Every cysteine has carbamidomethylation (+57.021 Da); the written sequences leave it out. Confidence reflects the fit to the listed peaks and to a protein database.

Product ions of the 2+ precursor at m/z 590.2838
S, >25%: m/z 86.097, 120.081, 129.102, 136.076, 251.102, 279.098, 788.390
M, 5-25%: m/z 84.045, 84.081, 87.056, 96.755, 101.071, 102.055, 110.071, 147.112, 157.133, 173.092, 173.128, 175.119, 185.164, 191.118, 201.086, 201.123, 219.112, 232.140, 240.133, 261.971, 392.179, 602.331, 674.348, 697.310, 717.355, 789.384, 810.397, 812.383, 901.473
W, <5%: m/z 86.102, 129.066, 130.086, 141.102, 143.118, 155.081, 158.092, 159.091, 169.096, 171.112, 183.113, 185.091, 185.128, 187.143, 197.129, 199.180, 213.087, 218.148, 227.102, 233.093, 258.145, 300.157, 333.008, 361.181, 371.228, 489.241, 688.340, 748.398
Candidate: DYLADIQEGR - 0.99
Theoretical neutral mass: 1178.5568 Da; Precursor error: -3.2 ppm; Cleavages seen: 8 of 9; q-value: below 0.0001; Neutral mass: 1178.553 Da
Fragment matches: 84.045 -> imm. E-H2O; 86.097 -> imm. L/I; 101.071 -> imm. Q; 102.055 -> imm. E; 136.076 -> imm. Y; 157.133 -> internal LA-CO; 158.092 -> y(1)-NH3; 175.119 -> y(1); 185.128 -> internal LA; 232.140 -> y(2); 251.102 -> a(2); 279.098 -> b(2); 300.157 -> internal LAD; 361.181 -> y(3); 392.179 -> b(3); 489.241 -> y(4); 602.331 -> y(5); 717.355 -> y(6); 788.390 -> y(7); 901.473 -> y(8)

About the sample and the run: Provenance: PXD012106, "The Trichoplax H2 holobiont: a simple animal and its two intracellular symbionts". The sample derives from Trichoplax sp. H2. Sample conditions: material: whole animals. Proteolytic enzyme: trypsin. Acquired on Q Exactive with HCD.